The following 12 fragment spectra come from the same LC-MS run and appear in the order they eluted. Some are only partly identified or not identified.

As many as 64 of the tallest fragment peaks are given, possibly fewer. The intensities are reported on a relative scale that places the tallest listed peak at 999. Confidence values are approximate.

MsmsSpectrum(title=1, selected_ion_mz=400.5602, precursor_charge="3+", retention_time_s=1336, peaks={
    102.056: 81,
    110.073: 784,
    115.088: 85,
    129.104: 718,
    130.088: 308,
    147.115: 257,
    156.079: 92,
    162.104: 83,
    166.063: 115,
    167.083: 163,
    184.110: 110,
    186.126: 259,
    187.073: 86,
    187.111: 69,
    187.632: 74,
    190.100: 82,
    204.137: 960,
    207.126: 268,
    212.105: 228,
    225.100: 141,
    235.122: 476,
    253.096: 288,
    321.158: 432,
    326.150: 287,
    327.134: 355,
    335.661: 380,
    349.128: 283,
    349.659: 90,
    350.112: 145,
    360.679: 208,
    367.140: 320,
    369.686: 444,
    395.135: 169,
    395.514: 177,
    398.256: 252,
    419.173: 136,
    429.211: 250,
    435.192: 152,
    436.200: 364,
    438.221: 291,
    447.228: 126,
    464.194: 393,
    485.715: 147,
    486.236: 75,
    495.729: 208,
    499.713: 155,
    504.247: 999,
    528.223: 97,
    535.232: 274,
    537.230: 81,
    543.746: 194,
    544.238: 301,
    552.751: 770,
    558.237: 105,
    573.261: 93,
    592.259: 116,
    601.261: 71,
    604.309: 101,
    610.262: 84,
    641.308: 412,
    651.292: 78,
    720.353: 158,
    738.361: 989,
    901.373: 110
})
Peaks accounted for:
y3 2+ +AKR	187.632
y5 +DD	604.309
b4	398.256
Peptide call: RLGAPTDDAKR
Est. probability: 30%

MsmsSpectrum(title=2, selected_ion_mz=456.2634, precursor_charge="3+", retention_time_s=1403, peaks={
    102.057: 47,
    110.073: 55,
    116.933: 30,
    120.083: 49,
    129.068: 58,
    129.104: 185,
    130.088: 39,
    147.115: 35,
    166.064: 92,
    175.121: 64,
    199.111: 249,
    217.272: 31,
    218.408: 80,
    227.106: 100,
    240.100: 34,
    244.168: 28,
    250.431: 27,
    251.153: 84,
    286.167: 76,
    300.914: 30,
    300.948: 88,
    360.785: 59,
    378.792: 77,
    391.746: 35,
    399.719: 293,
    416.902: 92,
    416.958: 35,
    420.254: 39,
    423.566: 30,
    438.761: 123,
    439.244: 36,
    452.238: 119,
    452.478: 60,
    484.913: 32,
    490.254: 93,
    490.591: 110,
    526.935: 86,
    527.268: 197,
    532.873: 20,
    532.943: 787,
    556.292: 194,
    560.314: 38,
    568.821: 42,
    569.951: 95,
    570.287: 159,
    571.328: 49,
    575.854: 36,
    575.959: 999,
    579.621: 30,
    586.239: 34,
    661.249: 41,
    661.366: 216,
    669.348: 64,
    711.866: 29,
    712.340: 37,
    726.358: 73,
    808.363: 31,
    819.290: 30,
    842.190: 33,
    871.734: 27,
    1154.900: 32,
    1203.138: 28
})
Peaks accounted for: -
Peptide call: no peptide assigned

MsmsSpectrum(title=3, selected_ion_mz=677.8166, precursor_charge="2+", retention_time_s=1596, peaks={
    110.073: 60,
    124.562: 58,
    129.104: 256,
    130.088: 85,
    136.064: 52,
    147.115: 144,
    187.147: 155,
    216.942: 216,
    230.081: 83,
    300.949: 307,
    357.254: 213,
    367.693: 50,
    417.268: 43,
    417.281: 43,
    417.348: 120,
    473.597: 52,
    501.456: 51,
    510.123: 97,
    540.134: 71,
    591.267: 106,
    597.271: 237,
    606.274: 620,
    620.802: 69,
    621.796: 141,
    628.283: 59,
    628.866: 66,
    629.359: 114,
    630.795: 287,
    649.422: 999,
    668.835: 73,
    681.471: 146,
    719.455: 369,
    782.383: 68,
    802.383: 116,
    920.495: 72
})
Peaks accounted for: -
Peptide call: no confident match

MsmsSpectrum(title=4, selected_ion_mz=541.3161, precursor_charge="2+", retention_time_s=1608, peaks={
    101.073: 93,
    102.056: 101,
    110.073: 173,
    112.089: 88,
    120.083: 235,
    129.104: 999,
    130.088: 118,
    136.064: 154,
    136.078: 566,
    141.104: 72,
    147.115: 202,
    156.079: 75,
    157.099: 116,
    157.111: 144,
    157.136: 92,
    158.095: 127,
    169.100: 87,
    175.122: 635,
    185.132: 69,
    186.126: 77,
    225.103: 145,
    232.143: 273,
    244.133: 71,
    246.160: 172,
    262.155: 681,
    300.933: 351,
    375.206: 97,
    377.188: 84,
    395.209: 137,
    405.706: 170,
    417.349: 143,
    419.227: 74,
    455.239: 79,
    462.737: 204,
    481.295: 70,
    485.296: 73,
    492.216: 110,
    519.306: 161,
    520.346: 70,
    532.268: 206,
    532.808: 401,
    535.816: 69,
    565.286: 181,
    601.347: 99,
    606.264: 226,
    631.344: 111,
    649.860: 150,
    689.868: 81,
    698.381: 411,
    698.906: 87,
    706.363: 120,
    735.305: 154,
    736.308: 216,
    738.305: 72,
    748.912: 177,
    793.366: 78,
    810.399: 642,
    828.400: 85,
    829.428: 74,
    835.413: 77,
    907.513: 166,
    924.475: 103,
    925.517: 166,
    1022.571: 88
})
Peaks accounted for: -
Peptide call: unknown

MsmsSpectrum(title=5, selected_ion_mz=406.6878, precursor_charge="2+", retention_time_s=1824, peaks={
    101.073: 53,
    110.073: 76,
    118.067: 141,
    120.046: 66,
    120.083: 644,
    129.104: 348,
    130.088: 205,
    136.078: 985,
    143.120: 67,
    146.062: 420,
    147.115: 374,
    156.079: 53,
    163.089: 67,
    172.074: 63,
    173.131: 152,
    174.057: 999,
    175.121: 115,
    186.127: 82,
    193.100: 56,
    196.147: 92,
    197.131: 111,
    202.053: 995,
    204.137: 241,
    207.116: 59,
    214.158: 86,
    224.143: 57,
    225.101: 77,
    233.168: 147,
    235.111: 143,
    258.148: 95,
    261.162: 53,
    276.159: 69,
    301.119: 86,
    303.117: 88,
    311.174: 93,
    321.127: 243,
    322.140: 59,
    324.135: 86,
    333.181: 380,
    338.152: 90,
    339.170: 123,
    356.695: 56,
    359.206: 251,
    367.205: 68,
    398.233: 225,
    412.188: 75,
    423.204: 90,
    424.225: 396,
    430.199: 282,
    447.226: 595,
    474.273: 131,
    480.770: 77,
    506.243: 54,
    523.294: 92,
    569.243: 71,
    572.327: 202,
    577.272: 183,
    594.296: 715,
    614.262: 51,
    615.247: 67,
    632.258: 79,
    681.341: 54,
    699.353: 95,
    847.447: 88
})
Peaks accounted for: -
Peptide call: unknown

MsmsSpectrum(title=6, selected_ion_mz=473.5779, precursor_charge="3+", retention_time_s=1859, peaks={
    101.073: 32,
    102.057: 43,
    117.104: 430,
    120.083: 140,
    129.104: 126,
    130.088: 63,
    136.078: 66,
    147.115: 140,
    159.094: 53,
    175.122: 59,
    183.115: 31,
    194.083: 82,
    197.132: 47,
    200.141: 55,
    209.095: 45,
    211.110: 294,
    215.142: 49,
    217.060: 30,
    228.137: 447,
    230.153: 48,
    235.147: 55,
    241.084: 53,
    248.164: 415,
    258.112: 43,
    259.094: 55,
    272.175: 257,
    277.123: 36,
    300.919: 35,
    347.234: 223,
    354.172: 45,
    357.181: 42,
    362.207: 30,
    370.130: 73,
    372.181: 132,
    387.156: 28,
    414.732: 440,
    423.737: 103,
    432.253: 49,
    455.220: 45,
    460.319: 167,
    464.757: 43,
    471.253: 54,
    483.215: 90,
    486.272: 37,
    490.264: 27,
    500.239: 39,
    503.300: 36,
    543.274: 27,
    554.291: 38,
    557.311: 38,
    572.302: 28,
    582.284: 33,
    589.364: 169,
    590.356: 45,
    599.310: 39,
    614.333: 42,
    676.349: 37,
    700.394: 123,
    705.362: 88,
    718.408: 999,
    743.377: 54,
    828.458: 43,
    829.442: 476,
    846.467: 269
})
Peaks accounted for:
y1 +K	147.115
y3 +SQ	362.207
y4 +Q	490.264
y5 +W	676.349
b4	486.272
b5 +A	557.311
b6 +G	614.333
b7 +E	743.377
y1-H2O	129.104
y1-NH3	130.088
imm Q	101.073
imm E	102.057
imm W	159.094
Peptide call: SRIEAGEWQSQK
Est. probability: 90%
Formula: C60H95N19O21
Matched intensity: 10%
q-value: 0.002
Species: Leuconostoc gasicomitatum
Further peaks fit a co-eluting peptide: VQEELVTK (2+), giving b2 228.137, y2 248.164, y3 347.234, b3 357.181, y4 460.319, y5 589.364, b5 599.310, y6 718.408, y7 846.467

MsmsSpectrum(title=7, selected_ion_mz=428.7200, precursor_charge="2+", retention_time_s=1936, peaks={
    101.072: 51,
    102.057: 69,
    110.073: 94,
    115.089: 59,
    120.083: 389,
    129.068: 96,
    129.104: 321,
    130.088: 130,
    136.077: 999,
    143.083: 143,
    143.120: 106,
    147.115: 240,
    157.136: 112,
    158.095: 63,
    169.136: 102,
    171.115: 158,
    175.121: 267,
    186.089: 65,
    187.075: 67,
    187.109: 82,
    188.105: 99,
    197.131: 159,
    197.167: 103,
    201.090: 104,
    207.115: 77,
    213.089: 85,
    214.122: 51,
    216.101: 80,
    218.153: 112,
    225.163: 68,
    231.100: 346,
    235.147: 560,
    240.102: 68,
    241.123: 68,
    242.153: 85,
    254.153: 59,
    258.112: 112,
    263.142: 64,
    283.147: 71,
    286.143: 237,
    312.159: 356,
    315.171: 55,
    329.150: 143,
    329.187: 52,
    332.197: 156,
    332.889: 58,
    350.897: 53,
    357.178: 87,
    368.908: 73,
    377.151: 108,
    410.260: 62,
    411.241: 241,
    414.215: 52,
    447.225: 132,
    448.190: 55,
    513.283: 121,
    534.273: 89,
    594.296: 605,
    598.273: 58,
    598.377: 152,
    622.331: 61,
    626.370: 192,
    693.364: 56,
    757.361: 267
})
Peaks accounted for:
y1 +K	147.115
y2 +A	218.153
y3 +N	332.197
y4 +D	447.225
y5 +F	594.296
y6 +Y	757.361
b2 +VY	263.142
y1-H2O	129.104
y1-NH3	130.088
y3-NH3	315.171
a2	235.147
internal FDN	377.151
internal FDNA	448.190
imm F	120.083
imm Y	136.077
Peptide call: VYFDNAK
Est. probability: 95%
Formula: C40H57N9O12
Matched intensity: 44%
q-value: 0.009
Species: Leuconostoc gasicomitatum

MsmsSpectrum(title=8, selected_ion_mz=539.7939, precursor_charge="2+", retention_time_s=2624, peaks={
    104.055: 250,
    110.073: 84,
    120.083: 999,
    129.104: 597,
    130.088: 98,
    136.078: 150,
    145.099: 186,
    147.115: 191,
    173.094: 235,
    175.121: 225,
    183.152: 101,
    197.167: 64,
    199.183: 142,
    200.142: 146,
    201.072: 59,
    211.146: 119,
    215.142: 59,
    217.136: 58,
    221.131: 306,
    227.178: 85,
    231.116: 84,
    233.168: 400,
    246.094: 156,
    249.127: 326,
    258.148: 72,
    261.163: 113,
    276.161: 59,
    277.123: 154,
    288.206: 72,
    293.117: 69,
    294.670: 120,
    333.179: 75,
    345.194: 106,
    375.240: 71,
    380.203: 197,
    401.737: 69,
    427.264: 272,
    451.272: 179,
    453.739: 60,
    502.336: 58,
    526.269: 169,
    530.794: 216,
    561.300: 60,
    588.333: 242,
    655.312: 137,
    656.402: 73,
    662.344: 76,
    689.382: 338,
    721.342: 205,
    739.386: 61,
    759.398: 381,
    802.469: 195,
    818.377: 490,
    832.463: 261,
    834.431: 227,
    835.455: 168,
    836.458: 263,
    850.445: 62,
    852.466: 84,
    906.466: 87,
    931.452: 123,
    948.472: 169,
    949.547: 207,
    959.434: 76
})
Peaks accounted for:
y1 +R	175.121
y2 +L	288.206
y3 +Y	451.272
y4 +H	588.333
y4 2+	294.670
y5 +T	689.382
y5 2+	345.194
y6 +L	802.469
y6 2+	401.737
y7 +F	949.547
b2 +EF	277.123
a2	249.127
parent-H2O 2+	530.794
imm H	110.073
imm F	120.083
imm Y	136.078
Peptide call: EFLTHYLR
Est. probability: 95%
Formula: C51H75N13O13
Matched intensity: 33%
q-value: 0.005
Further peaks fit a co-eluting peptide: TAFPTLDGEK (2+), giving y1 147.115, b2 173.094, y2 276.161, y3 333.179, y6 662.344, y7 759.398, y8 906.466

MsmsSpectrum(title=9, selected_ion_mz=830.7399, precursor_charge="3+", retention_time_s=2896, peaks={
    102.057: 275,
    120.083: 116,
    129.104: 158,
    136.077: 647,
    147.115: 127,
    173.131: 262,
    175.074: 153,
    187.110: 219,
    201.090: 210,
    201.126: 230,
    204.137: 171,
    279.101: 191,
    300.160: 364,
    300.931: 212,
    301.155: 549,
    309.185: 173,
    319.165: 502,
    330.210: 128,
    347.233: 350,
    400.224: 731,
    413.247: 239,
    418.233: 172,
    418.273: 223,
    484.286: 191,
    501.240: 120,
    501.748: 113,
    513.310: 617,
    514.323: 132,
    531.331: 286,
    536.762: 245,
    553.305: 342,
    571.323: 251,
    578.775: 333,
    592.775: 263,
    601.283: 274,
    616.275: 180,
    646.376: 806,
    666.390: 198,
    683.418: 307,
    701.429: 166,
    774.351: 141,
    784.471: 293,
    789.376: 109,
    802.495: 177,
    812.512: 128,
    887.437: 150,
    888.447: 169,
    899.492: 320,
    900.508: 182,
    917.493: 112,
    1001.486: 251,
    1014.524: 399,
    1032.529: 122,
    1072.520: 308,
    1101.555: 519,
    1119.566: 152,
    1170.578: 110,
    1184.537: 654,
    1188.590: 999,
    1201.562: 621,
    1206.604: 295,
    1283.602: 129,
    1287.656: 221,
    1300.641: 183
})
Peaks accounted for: -
Peptide call: unknown

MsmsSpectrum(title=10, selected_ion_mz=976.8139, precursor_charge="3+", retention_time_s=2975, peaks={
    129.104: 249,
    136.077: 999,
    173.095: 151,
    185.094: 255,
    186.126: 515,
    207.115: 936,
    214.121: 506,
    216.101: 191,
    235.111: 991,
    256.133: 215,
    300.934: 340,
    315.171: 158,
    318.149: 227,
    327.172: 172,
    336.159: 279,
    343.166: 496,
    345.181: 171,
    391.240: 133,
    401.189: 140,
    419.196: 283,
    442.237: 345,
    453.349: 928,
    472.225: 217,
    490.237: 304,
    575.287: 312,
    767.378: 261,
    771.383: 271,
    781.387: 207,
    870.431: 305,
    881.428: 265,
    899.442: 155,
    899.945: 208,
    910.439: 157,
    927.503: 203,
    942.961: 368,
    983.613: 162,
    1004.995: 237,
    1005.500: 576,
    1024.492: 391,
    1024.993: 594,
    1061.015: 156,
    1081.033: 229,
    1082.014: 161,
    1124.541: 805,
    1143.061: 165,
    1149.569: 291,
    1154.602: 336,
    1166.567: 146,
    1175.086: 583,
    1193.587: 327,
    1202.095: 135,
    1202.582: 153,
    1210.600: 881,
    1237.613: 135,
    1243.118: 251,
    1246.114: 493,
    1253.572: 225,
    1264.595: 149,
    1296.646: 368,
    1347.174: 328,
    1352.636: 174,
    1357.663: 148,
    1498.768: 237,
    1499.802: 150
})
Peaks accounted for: -
Peptide call: unidentified

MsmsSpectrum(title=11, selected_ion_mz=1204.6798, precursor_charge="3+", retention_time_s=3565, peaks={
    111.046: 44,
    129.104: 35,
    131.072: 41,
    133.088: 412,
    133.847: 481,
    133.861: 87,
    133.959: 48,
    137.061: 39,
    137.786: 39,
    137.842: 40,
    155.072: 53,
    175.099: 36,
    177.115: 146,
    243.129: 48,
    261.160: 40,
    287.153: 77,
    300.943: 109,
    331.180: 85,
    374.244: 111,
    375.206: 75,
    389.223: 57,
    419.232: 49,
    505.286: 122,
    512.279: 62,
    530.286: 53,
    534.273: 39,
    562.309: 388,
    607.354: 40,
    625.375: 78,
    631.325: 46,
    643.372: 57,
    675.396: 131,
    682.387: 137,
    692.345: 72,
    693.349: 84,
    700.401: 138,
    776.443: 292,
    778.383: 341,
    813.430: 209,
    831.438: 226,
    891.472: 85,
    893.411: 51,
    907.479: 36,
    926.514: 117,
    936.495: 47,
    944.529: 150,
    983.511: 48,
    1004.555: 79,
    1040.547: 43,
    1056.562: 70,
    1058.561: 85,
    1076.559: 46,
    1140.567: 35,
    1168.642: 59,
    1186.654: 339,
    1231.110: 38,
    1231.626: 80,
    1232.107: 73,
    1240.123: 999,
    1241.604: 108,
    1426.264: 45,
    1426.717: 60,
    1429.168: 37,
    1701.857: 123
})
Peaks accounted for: -
Peptide call: unidentified

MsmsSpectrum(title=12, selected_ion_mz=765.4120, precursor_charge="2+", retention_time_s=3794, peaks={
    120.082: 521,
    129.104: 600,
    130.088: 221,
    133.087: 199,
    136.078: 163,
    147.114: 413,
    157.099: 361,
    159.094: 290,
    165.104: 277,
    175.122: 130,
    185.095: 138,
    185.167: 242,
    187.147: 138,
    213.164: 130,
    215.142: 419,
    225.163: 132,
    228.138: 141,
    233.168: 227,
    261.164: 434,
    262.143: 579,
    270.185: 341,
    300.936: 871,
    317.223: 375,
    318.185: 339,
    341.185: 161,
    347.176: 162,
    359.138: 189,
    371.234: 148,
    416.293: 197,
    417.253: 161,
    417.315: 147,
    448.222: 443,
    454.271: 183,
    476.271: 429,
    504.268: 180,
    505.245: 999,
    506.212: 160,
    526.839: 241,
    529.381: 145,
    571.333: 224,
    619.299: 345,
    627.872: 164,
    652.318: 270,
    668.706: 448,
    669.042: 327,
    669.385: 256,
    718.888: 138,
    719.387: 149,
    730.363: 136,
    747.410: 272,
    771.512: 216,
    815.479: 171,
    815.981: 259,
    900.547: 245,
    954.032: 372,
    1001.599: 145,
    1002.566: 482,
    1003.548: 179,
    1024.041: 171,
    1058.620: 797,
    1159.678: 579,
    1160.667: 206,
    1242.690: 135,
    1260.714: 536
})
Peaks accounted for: -
Peptide call: unidentified

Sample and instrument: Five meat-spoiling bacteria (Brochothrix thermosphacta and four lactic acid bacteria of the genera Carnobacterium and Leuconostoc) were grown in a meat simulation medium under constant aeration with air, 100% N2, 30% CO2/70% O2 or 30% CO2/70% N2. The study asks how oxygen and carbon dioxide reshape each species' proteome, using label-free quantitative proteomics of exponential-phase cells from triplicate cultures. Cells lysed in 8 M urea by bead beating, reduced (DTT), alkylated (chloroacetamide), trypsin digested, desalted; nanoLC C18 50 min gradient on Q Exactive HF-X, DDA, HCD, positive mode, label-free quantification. Digestion protease: trypsin. MS/MS on Q Exactive HF-X, fragmentation by HCD.